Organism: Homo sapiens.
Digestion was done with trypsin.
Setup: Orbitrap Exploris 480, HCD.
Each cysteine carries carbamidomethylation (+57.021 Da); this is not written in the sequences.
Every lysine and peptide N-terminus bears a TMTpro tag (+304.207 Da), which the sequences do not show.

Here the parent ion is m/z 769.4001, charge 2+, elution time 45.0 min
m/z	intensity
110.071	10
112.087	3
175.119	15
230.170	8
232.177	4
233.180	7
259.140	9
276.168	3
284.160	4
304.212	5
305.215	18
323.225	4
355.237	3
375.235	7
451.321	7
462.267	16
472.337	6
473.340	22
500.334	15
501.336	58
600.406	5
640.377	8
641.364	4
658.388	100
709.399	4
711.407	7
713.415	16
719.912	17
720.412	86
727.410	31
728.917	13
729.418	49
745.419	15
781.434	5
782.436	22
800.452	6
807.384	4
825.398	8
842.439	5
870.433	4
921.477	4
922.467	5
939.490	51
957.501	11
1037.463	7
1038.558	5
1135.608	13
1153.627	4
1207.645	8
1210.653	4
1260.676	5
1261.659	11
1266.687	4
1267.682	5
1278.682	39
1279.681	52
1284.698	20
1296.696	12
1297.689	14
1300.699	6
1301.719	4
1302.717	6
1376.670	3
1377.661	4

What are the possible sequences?
PVPDS(+79.97)PVSVTR
Probability: 0.99

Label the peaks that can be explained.
- y1, 175.119
- y2, 276.168
- y3, 375.235
- y4, 462.267
- y6, 658.388
- y9, 1037.463
- b2, 501.336
- b4, 713.415
- y2-NH3, 259.140
- y6-H2O, 640.377
- y6-NH3, 641.364
- y7-H3PO4, 727.410
- y8-H3PO4, 842.439
- y9-H3PO4, 939.490
- y10-H3PO4, 1038.558
- b5-H3PO4, 782.436
- a2, 473.340
- precursor-H3PO4 2+, 720.412
- internal PVS, 284.160
- immonium R-NH3, 112.087
- intact tag, 305.215

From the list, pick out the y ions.
y1, y2, y3, y4, y6 and y9.